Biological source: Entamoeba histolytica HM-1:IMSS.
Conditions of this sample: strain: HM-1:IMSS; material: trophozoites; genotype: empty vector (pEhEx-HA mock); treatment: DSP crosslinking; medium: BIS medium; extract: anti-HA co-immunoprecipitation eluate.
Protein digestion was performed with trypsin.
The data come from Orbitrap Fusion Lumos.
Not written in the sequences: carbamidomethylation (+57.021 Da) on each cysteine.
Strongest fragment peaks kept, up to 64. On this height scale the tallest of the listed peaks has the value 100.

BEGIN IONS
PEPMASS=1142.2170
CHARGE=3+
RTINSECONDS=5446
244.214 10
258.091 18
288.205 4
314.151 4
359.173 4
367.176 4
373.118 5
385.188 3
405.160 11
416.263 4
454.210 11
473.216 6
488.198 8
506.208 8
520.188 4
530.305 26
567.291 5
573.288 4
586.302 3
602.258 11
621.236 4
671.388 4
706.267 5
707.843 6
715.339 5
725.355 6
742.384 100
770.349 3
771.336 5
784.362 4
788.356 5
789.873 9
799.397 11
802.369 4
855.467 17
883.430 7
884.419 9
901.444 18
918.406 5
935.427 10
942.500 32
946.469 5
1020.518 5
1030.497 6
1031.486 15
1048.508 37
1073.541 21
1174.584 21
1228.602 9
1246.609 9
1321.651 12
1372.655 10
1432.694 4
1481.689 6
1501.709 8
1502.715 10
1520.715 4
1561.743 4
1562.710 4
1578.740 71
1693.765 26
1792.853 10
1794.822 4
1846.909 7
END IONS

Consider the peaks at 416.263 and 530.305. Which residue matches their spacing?
A residue mass of 114.043, that of asparagine (N), matches the observed gap of 114.042.

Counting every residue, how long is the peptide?
Residue count: 29.

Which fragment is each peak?
y2 +IR = 288.205, y3 +Q = 416.263, y4 +N = 530.305, y6 +PD = 742.384, y7 +L = 855.467, y8 +S = 942.500, y9 +M = 1073.541, y10 +T = 1174.584, y11 +F = 1321.651, y12 +C = 1481.689, y13 +P = 1578.740, y13^2 = 789.873, y14 +D = 1693.765, y15 +V = 1792.853, b5 = 586.302, b6 +E = 715.339, b7 +S = 802.369, b8 +V = 901.444, b9 +F = 1048.508, b11 +PT = 1246.609, b12 +W = 1432.694, b16 = 1846.909, y6-17 = 725.355, b7-18 = 784.362, b8-18 = 883.430, b8-17 = 884.419, b9-18 = 1030.497, b9-17 = 1031.486, b11-18 = 1228.602, b13-18 = 1501.709, b13-17 = 1502.715, a9 = 1020.518, internal-PC = 258.091, internal-PFN = 359.173, internal-PTW-18 = 367.176, internal-DPC = 373.118, internal-PTW = 385.188, internal-PCF = 405.160, internal-PFNN = 473.216, internal-PCFT = 506.208, internal-DPCF = 520.188, internal-PFNNE = 602.258

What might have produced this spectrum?
LPFNNESVFPTWSIVDPCFTMSLPDNQIR (prob. 99%)

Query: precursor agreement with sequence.
The mass error is +0.7 ppm, as the calculated m/z is 1142.2162.

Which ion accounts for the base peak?
m/z 742.384: y6, the last 6 residues (PDNQIR), charge 1+.

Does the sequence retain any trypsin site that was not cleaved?
There are none.